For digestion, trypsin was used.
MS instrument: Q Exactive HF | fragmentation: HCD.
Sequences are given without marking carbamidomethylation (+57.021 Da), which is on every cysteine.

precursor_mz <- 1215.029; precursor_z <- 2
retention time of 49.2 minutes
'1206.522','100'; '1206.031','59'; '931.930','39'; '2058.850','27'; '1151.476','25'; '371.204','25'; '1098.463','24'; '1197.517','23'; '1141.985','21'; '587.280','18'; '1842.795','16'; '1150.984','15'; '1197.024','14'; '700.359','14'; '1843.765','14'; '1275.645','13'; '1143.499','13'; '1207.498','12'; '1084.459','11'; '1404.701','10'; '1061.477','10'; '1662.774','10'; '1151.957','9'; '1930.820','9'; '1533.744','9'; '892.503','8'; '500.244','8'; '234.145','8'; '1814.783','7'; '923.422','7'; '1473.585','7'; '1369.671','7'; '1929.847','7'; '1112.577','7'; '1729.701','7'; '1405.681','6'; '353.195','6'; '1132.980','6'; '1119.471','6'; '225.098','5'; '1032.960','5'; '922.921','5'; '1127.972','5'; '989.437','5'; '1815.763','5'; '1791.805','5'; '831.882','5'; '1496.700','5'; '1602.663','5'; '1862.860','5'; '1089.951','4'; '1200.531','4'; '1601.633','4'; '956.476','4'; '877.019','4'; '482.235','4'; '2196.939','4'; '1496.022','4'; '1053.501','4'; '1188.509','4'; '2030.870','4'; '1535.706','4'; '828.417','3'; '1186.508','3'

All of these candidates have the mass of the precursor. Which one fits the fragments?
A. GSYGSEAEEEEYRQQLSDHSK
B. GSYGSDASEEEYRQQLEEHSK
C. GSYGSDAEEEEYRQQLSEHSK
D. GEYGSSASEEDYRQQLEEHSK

Answer: C (GSYGSDAEEEEYRQQLSEHSK). b and y ions matched to peaks: 9 for A, 14 for B, 28 for C and 8 for D.

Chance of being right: 0.99
Ion assignments: 225.10 -> internal-HS, 234.15 -> y2, 353.20 -> y3-H2O, 371.20 -> y3, 482.24 -> y4-H2O, 500.24 -> y4, 587.28 -> y5, 700.36 -> y6, 828.42 -> y7, 831.88 -> y13^2+, 922.92 -> y15-H2O^2+, 923.42 -> y15-NH3^2+, 931.93 -> y15^2+, 956.48 -> y8, 989.44 -> y16^2+, 1032.96 -> y17^2+, 1061.48 -> y18^2+, 1089.95 -> b19-NH3^2+, 1098.46 -> b19^2+, 1112.58 -> y9, 1132.98 -> b20-H2O^2+, 1141.99 -> b20^2+, 1186.51 -> y20^2+, 1206.03 -> precursor-H2O^2+, 1206.52 -> precursor-NH3^2+, 1275.65 -> y10, 1404.70 -> y11, 1473.59 -> b13, 1533.74 -> y12, 1601.63 -> b14, 1662.77 -> y13, 1729.70 -> b15, 1791.81 -> y14, 1814.78 -> a16, 1842.80 -> b16, 1862.86 -> y15, 1929.85 -> b17, 2030.87 -> a18, 2058.85 -> b18